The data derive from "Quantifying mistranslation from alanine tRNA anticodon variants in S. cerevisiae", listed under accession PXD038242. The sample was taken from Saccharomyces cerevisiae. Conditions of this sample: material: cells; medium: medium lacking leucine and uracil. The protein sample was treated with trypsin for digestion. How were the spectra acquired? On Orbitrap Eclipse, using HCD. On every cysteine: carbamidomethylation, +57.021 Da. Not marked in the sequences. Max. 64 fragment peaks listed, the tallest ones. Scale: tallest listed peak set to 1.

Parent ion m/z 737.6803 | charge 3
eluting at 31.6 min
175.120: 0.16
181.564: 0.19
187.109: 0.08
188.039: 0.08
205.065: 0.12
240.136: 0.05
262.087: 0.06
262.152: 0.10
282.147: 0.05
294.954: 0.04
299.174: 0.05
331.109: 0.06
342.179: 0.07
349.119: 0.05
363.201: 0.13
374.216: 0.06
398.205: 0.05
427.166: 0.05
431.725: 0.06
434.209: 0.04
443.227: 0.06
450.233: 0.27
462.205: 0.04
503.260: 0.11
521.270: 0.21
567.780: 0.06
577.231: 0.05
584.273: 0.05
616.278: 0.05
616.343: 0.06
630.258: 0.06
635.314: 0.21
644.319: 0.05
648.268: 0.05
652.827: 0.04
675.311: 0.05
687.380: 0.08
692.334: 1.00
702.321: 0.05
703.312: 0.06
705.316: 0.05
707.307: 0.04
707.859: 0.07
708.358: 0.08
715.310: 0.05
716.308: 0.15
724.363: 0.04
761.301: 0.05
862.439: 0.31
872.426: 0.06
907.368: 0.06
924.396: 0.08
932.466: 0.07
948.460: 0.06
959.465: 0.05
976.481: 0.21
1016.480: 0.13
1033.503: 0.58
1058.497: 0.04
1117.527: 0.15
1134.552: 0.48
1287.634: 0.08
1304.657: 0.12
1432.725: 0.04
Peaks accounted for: 175.120 y1 +R, 262.152 y2 +S, 363.201 y3 +T, 450.233 y4 +S, 521.270 y5 +A, 635.314 y6 +N, 692.334 y7 +G, 862.439 y8 +K(ac), 431.725 y8^2, 976.481 y9 +N, 1033.503 y10 +G, 1134.552 y11 +T, 567.780 y11^2, 1304.657 y12 +K(ac), 652.827 y12^2, 1432.725 y13 +Q, 205.065 b2 +GM(ox), 262.087 b3 +G, 349.119 b4 +S, 462.205 b5 +I, 577.231 b6 +D, 648.268 b7 +A, 907.368 b9 +MQ, 503.260 y5-H2O, 675.311 y7-NH3, 959.465 y9-NH3, 1016.480 y10-NH3, 1117.527 y11-NH3, 1287.634 y12-NH3, 644.319 y12-NH3^2, 707.859 y13-H2O^2, 708.358 y13-NH3^2, 331.109 b4-H2O, 398.205 b5-CH4SO, 584.273 b7-CH4SO, 630.258 b7-H2O, 715.310 b8-CH4SO, 761.301 b8-H2O, 434.209 a5, 299.174 QK(ac) internal, 342.179 GNK(ac) internal, 443.227 K(ac)TGN internal
Candidate: GM(ox)GSIDAMQK(ac)TGNK(ac)GNASTSR
How sure: good, 90%
Other possibilities: none close
Chemical formula: C86H147N29O35S2 | Precursor error: +6.1 ppm | Protein: Inosine-5'-monophosphate dehydrogenase 4 (IMD4, P50094) | Species: Saccharomyces cerevisiae